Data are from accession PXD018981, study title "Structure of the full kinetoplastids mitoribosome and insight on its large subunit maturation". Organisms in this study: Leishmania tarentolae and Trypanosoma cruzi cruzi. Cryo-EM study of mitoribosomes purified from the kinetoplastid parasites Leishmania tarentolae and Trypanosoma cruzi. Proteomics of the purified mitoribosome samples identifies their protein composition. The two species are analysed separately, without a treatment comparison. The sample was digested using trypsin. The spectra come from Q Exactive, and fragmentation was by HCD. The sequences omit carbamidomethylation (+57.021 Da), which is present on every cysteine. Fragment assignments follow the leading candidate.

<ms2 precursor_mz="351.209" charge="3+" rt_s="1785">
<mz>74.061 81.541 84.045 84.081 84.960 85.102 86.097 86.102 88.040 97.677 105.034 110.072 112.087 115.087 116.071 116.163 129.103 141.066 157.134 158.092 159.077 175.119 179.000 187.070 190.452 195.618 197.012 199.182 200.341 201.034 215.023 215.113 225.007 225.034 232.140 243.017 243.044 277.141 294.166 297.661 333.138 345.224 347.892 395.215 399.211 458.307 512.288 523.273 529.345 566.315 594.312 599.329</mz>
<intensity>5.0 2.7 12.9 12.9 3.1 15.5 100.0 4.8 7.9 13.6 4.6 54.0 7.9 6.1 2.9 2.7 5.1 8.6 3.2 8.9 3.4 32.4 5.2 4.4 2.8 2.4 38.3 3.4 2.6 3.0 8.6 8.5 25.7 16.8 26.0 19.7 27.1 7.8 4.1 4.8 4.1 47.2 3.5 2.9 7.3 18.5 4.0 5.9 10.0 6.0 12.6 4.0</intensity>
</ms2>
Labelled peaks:
74.061	imm. T
84.045	imm. Q-NH3
86.097	imm. L/I
110.072	imm. H
112.087	imm. R-NH3
158.092	y1-NH3
175.119	y1
215.113	y2-NH3
232.140	y2
277.141	b2-NH3
294.166	b2
297.661	b5^2
345.224	y3
395.215	b3
458.307	y4
523.273	b4
529.345	y5
566.315	a5
594.312	b5
What it could be:
1. HRTQALIGR (very strong)
Modifications: none | Monoisotopic mass: 1050.6047 Da | Share of listed intensity explained: 57% | Cleavages seen: 7 of 8 | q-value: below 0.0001 | Taxon: Leishmania tarentolae